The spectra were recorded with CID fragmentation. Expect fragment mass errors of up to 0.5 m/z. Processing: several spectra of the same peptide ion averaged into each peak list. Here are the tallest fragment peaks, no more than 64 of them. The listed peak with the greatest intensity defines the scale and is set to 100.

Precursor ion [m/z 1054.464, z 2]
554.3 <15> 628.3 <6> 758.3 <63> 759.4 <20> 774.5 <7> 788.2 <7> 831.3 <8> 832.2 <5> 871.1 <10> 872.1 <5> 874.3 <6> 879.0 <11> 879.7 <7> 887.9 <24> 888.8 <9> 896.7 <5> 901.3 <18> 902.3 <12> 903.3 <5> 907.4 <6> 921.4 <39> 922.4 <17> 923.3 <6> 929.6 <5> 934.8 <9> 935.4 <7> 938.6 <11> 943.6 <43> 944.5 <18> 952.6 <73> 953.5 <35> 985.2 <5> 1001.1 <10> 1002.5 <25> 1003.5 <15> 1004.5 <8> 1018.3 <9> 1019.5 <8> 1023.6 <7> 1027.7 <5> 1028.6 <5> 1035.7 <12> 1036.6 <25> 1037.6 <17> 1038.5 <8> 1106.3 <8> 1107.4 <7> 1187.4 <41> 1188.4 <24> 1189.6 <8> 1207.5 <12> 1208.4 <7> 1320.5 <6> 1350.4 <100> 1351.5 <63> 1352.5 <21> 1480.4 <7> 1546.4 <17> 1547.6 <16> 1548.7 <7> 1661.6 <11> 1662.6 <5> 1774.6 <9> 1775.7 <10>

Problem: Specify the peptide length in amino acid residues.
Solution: 18 residues long.

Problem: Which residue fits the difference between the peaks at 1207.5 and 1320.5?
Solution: The gap comes to 113.0. The residue that fits is leucine or isoleucine (L/I), residue mass 113.1.

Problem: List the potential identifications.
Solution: TGHC(+57.02)TAC(+57.02)LTGQYPVDLEW
Match probability: 99%

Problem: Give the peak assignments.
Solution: 758.3: y6, 921.4: y7, 1207.5: y10, 1320.5: y11, 628.3: b6, 788.2: b7, 901.3: b8, 1002.5: b9, 1187.4: b11, 1350.4: b12, 1661.6: b15, 831.3: b15++, 1774.6: b16, 887.9: b16++, 952.6: b17++, 759.4: y6 13C, 902.3: b8 13C, 922.4: y7 13C, 1003.5: b9 13C, 1188.4: b11 13C, 1208.4: y10 13C, 1351.5: b12 13C, 1662.6: b15 13C, 1775.7: b16 13C

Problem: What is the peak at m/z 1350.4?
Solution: The ion observed at m/z 1350.4 is b12. It represents the first 12 residues (TGHCTACLTGQY), charge 1+.

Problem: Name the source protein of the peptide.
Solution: Amidophosphoribosyltransferase (Ppat, P35433), residues 500 to 517.

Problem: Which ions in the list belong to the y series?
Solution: y6, y7, y10 and y11.